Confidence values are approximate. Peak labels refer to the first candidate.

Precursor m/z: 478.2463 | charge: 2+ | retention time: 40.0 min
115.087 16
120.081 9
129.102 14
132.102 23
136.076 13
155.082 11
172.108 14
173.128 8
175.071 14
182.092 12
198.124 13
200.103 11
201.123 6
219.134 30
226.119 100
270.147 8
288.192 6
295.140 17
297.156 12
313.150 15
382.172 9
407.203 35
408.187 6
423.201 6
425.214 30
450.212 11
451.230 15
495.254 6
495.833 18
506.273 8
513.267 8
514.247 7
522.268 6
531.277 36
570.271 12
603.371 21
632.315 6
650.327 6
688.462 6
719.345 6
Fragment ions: 132.102 y1, 172.108 a2, 175.071 int(SS), 182.092 b2-H2O, 198.124 int(PQ-CO), 200.103 b2, 201.123 y2-H2O, 219.134 y2, 226.119 int(PQ), 295.140 int(PQS-H2O), 297.156 b3, 313.150 int(PQS), 407.203 b4-H2O, 408.187 b4-NH3, 425.214 b4, 451.230 int(PQPQ), 513.267 y5-H2O, 514.247 y5-NH3, 522.268 b5, 531.277 y5, 632.315 b6-H2O, 650.327 b6, 719.345 b7-H2O
Shortlist: {"QAPQPQSSL": 0.99}
Mods: none; Mass error: +1.0 ppm; Share of listed intensity explained: 70%; Bonds covered: 7 of 8; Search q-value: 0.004; Protein match: Transcriptional repressor p66-beta (GATAD2B, Q8WXI9); Species: Homo sapiens; Neutral mass: 954.478 Da

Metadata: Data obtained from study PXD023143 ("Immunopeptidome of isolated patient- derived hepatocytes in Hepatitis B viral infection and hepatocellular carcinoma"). The sample was taken from Homo sapiens. Measurement was carried out with no protease digestion. Instrument: Orbitrap Fusion Lumos (fragmentation by HCD).